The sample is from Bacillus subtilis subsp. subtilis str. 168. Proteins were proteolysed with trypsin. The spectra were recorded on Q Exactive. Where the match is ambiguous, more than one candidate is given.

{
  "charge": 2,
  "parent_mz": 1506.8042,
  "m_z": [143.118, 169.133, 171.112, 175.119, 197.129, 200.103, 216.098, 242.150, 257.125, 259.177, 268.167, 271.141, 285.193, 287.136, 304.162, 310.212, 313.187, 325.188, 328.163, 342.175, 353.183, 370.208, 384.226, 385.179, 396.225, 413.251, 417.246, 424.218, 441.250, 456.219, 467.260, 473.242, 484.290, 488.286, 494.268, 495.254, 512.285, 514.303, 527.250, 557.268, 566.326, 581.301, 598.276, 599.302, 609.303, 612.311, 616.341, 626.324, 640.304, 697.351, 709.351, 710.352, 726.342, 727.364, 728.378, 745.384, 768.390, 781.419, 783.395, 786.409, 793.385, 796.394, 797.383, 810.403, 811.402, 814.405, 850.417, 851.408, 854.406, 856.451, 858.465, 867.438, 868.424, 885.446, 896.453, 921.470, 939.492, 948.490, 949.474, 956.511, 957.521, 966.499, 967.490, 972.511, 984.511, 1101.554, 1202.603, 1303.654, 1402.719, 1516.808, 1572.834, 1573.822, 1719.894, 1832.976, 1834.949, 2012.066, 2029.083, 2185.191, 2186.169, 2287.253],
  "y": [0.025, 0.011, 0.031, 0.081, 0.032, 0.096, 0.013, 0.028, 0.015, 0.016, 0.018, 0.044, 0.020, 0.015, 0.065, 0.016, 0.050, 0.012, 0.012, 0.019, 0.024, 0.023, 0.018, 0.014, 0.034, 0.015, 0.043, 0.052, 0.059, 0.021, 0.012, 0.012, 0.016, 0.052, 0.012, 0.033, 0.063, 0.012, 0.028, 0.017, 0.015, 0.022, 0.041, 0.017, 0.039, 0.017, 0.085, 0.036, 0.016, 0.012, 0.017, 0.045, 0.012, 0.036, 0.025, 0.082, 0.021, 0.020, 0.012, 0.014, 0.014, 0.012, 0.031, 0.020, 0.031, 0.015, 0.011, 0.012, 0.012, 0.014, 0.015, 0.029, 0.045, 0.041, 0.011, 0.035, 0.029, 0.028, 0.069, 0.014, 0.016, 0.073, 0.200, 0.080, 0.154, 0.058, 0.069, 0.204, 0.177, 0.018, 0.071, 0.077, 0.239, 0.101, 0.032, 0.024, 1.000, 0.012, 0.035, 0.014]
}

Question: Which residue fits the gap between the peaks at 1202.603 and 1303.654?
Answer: The match is threonine (T): gap 101.051, residue mass 101.048.

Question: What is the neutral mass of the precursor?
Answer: 3011.594 Da, the result of (m/z minus 1.00728) times 2.

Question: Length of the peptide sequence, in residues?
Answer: A total of 29 residues.

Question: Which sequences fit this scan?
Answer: GIAQAANTTGVPVIFGIVTTENIEQAIER
Posterior probability: 99%
Competing matches: none

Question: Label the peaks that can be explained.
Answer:
m/z 143.118: a2
m/z 169.133: int. VP-CO
m/z 171.112: b2
m/z 175.119: y1
m/z 197.129: int. VP
m/z 200.103: int. AQ
m/z 216.098: int. NT
m/z 242.150: b3
m/z 257.125: int. AAN
m/z 271.141: int. AQA
m/z 287.136: y2-NH3
m/z 304.162: y2
m/z 310.212: int. PVI
m/z 313.187: int. IAQ
m/z 342.175: int. AQAA
m/z 353.183: b4-NH3
m/z 370.208: b4
m/z 384.226: int. IAQA
m/z 413.251: a5
m/z 417.246: y3
m/z 424.218: b5-NH3
m/z 441.250: b5
m/z 484.290: a6
m/z 488.286: y4
m/z 494.268: b6-H2O
m/z 495.254: b6-NH3
m/z 512.285: b6
m/z 514.303: int. PVIFG
m/z 609.303: b7-NH3
m/z 616.341: y5
m/z 626.324: b7
m/z 710.352: b8-NH3
m/z 745.384: y6
m/z 810.403: b9-H2O
m/z 811.402: b9-NH3
m/z 858.465: y7
m/z 867.438: b10-H2O
m/z 868.424: b10-NH3
m/z 885.446: b10
m/z 956.511: a11
m/z 957.521: y17-H2O 2+
m/z 966.499: b11-H2O
m/z 967.490: b11-NH3
m/z 972.511: y8
m/z 984.511: b11
m/z 1101.554: y9
m/z 1202.603: y10
m/z 1303.654: y11
m/z 1402.719: y12
m/z 1572.834: y14
m/z 1719.894: y15
m/z 1832.976: y16
m/z 2012.066: y18-NH3
m/z 2029.083: y18
m/z 2185.191: y20

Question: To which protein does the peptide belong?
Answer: 6,7-dimethyl-8-ribityllumazine synthase (ribH, P11998), residues 99 to 127.

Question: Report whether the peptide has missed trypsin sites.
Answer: Missed sites: 0.

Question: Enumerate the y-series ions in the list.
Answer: y1, y2, y3, y4, y5, y6, y7, y8, y9, y10, y11, y12, y14, y15, y16, y18 and y20.

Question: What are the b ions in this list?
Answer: b2, b3, b4, b5, b6, b7, b10 and b11.